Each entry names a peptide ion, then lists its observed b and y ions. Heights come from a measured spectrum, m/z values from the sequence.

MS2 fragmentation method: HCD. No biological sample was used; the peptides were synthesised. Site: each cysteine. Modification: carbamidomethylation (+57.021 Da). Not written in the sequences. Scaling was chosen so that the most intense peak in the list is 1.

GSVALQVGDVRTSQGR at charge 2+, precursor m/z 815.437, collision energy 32
175.1190=0.60 <y1>
244.1292=0.40 <b3>
315.1663=0.80 <b4>
428.2504=0.40 <b5>
548.2787=0.20 <y5>
803.4482=1.00 <y7>

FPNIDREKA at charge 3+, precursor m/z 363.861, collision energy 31
218.1499=0.07 <y2>
245.1284=0.02 <b2>
252.1505=0.02 <y4^2>
309.6639=0.04 <y5^2>
366.2060=0.10 <y6^2>
423.2274=0.12 <y7^2>
471.7538=0.13 <y8^2>
472.2554=0.09 <b4>
503.2936=0.28 <y4>
618.3206=0.56 <y5>
731.4046=0.54 <y6>
845.4476=1.00 <y7>

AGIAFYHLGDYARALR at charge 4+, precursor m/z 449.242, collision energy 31
129.0659=0.10 <b2>
175.1190=0.09 <y1>
242.1499=0.17 <b3>
359.2401=0.02 <y3>
375.2245=0.40 <y6^2>
391.2159=0.44 <y10^3>
432.7379=0.03 <y7^2>
445.5703=0.31 <y11^3>
461.2487=0.47 <y8^2>
494.5931=0.25 <y12^3>
517.7907=0.76 <y9^2>
518.2722=1.00 <y13^3>
555.9669=0.04 <y14^3>
574.9740=0.11 <y15^3>
586.3202=0.77 <y10^2>
667.8518=0.70 <y11^2>
741.3860=0.30 <y12^2>
749.4417=0.06 <y6>
776.9046=0.39 <y13^2>
921.4901=0.02 <y8>

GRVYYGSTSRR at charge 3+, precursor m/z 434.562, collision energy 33
175.1190=0.49 <y1>
209.6297=0.08 <y3^2>
214.1299=0.14 <b2>
313.1983=0.13 <b3>
332.1803=0.17 <y6^2>
413.7119=0.40 <y7^2>
476.2616=0.83 <b4>
495.2436=1.00 <y8^2>
519.2997=0.10 <y4>
544.7778=0.96 <y9^2>
564.2833=0.20 <b10^2>
639.3250=0.16 <b5>
696.3464=0.31 <b6>
783.3784=0.09 <b7>
971.4581=0.09 <b9>

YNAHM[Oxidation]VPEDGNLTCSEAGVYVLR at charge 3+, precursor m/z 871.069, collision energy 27
175.1190=0.25 <y1>
288.2030=0.22 <y2>
387.2714=0.18 <y3>
486.2096=0.08 <b4>
550.3348=0.48 <y4>
622.7537=0.40 <b11^2>
633.2449=0.25 <b5>
649.4032=0.12 <y5>
679.2957=0.38 <b12^2>
706.4246=0.88 <y6>
729.8195=0.20 <b13^2>
732.3134=0.90 <b6>
777.4617=0.73 <y7>
906.5043=0.45 <y8>
940.4464=0.22 <y17^2>
958.4088=0.08 <b8>
993.5364=0.95 <y9>
1073.4357=0.10 <b9>
1153.5670=1.00 <y10>
1244.5001=0.22 <b11>
1254.6147=0.90 <y11>
1357.5841=0.20 <b12>
1458.6318=0.08 <b13>